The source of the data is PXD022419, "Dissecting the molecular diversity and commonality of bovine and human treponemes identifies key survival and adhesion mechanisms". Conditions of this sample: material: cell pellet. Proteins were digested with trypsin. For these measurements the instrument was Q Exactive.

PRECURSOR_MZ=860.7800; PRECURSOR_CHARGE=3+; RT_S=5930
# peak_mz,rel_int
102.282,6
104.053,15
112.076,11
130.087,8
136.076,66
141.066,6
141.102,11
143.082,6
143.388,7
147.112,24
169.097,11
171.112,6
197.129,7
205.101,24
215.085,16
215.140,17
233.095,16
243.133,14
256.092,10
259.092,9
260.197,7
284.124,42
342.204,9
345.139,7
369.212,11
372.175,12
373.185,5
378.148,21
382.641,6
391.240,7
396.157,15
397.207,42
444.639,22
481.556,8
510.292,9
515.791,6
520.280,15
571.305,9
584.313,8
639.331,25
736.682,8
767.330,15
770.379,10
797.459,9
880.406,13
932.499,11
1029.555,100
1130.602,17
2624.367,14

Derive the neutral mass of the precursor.
2579.318 Da, the result of (m/z minus 1.00728) times 3.

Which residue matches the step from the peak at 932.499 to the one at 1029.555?
The gap is 97.056, which matches proline (P), residue mass 97.053.

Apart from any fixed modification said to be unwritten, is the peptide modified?
No, there is none to report.

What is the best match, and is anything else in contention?
MTYLEELLGTDALTPADLIEMIK
Confidence: near certain
Next best: none found

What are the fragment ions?
Imm-M 104.053
y1-NH3+ 130.087
Imm-Y 136.076
internal-PA-CO 141.102
y1+ 147.112
internal-PA 169.097
internal-LG 171.112
internal-LT-H2O 197.129
a2+ 205.101
b2-H2O+ 215.085
internal-LT 215.140
b2+ 233.095
internal-LE 243.133
internal-EE 259.092
y2+ 260.197
internal-PAD 284.124
internal-DLI 342.204
internal-GTDA 345.139
internal-LEE 372.175
b3-H2O+ 378.148
y3+ 391.240
b3+ 396.157
internal-PADL 397.207
internal-PADLI 510.292
y4+ 520.280
internal-PADLIE 639.331
b6+ 767.330
b7+ 880.406
y8+ 932.499
y9+ 1029.555
y10+ 1130.602

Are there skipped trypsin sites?
No missed cleavages.

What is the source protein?
MinD/ParA family protein (FUT82_06140, A0A0B7GVC9, Treponema phagedenis), residues 329 to 351.

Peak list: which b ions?
b2, b3, b6 and b7.